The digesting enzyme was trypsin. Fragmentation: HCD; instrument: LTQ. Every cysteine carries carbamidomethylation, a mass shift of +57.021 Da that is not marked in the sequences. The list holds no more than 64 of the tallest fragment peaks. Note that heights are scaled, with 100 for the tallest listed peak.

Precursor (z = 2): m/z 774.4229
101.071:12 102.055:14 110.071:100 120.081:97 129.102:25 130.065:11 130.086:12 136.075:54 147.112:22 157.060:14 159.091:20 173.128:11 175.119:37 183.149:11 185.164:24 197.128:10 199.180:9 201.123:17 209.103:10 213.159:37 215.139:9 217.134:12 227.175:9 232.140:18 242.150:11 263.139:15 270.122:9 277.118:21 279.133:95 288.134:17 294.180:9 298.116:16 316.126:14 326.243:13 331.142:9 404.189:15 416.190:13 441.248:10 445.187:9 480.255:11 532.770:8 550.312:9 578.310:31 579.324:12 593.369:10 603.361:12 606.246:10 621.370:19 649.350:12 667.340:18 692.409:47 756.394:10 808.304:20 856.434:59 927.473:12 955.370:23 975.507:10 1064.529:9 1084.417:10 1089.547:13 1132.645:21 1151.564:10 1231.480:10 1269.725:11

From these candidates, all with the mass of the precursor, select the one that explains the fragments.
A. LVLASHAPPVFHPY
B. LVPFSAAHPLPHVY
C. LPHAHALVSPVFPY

LVLASHAPPVFHPY, labeled A.

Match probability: 0.99
Fragment annotation: y2 279.13 | y3 416.19 | y7 856.43 | y8 927.47 | y9 1064.53 | y9²⁺ 532.77 | y10 1151.56 | b2 213.16 | b3 326.24 | b6 621.37 | b7 692.41 | b11 1132.65 | b12 1269.73 | b6-H2O 603.36 | a2 185.16 | int. PV 197.13 | int. HA 209.10 | int. PPV 294.18 | int. PPVF 441.25 | int. PPVFH 578.31 | H immonium 110.07 | F immonium 120.08 | Y immonium 136.08